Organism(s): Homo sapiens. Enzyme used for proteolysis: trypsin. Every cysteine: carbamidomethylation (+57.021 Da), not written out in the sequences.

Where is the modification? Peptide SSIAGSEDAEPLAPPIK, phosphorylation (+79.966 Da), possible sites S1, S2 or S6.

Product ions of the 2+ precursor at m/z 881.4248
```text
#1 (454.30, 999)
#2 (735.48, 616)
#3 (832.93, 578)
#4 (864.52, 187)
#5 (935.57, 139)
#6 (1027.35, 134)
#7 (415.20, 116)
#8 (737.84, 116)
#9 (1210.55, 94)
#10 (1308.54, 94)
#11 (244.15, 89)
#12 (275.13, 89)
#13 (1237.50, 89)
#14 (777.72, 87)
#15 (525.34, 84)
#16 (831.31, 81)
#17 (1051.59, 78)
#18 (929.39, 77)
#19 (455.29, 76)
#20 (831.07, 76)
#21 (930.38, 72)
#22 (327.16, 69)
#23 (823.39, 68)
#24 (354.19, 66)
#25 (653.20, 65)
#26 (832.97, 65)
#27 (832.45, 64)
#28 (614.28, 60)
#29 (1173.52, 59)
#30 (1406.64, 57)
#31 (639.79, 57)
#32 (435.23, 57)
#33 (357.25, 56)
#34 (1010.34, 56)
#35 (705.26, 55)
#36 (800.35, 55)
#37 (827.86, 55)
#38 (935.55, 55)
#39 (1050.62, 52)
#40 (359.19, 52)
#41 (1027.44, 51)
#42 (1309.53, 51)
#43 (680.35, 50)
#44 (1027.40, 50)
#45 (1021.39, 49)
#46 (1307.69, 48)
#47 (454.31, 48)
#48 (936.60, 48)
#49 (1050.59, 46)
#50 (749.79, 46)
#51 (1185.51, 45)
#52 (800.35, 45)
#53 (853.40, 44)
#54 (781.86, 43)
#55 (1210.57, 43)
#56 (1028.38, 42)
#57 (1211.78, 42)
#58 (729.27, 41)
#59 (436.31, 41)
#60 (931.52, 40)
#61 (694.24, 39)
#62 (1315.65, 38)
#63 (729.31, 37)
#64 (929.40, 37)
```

The modification lies on S6, hence SSIAGS[+79.9663]EDAEPLAPPIK. S6 accounts for b4 at 359.19 and y14^2 at 737.84, which S2 cannot do. Checked against b4 at 359.19 and y14^2 at 737.84: S6 fits, no fit for S1.

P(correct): 85%
Also possible: S[+79.9663]SIAGSEDAEPLAPPIK (confidence 10%); SS[+79.9663]IAGSEDAEPLAPPIK (confidence 5%)
Annotated peaks for the first candidate: [(357.25, "y3"), (454.30, "y4"), (525.34, "y5"), (735.48, "y7"), (864.52, "y8"), (935.55, "y9"), (1050.59, "y10"), (737.84, "y14^2"), (359.19, "b4"), (1027.35, "b10"), (1237.50, "b12"), (1308.54, "b13"), (614.28, "b7-98"), (694.24, "b7-18"), (729.31, "b8-98"), (800.35, "b9-98"), (929.39, "b10-98"), (1210.55, "b13-98")]